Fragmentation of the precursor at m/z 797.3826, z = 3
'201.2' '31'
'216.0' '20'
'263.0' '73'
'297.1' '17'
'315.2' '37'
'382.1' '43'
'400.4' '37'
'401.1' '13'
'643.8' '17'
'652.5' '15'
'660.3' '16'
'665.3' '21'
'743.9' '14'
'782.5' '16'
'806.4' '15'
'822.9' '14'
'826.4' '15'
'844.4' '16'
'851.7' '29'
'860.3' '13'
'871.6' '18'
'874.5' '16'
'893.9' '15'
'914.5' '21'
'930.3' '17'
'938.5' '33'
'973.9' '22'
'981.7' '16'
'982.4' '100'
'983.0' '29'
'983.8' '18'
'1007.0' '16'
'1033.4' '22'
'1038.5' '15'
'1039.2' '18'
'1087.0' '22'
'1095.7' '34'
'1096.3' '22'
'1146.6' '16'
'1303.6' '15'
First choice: VTNLSEDTREPDLMELFHPF (99%)
Calculated monoisotopic mass: 2389.1260 Da
Cleavages seen: 9 of 19
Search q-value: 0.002
Labelled peaks: 201.2 is b2 | 263.0 is y2 | 297.1 is b3-H2O | 315.2 is b3 | 382.1 is y3-H2O | 400.4 is y3 | 660.3 is y5 | 860.3 is b8 | 938.5 is y15++ | 982.4 is y16++ | 1033.4 is y8 | 1038.5 is y17++ | 1095.7 is y18++

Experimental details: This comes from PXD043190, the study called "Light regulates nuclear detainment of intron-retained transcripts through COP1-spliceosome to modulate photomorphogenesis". The sample was obtained from Arabidopsis thaliana. Conditions of this sample: genotype: DCS6 overexpression (YFP tag); treatment: immunoprecipitation bait DCS6 (YFP tag). The protease used was trypsin. The fragmentation method was HCD, and the measurements were made on Orbitrap Fusion. Expect fragment mass errors of up to 0.5 m/z.